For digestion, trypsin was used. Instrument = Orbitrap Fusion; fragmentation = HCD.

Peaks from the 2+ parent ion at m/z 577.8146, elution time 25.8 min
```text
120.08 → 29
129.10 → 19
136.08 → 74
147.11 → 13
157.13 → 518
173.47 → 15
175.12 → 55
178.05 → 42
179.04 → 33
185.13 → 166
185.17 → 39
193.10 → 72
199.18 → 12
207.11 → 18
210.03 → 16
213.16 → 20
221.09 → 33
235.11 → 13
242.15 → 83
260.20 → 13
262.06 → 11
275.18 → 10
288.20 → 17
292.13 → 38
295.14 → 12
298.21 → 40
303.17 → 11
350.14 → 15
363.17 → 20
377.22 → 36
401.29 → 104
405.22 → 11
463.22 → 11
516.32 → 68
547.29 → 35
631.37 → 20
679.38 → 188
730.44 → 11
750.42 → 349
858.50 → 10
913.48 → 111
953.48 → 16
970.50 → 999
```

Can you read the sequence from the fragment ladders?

Converting the precursor at m/z 577.8146 (2+) to neutral mass gives 1153.615 Da.

We read the y series from the C-terminus, starting from water plus a proton (19.018):
y1 175.12: +156.10 = R
y2 288.20: +113.08 = L/I
y3 401.29: +113.09 = L/I
y4 516.32: +115.03 = D
y5 679.38: +163.06 = Y
y6 750.42: +71.04 = A
y7 913.48: +163.06 = Y
y8 970.50: +57.02 = G
Last y ion to MH+: 184.12 = possibly A + L/I

The b series is read from the N-terminus and starts from a proton (1.007):
b2 185.13: +184.12 = possibly A + L/I
b3 242.15: +57.02 = G
b4 405.22: +163.07 = Y

Combined: <gap 184.12>GYAYDLLR. These steps give only the mass of each gap. L = Leu or Ile.

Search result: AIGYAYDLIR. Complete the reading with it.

184.12: AI, 184.121 by calculation
Peptide mass: 1153.613 Da (calculated).

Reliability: very strong, 99%
Interpreted peaks:
136.08,imm(Y)
157.13,a2
175.12,y1
185.13,b2
193.10,internal-GY-CO
207.11,internal-YA-CO
221.09,internal-GY
235.11,internal-YA
242.15,b3
288.20,y2
292.13,internal-GYA
350.14,internal-AYD
377.22,a4
401.29,y3
405.22,b4
463.22,internal-AYDL
516.32,y4
679.38,y5
750.42,y6
913.48,y7
953.48,y8-NH3
970.50,y8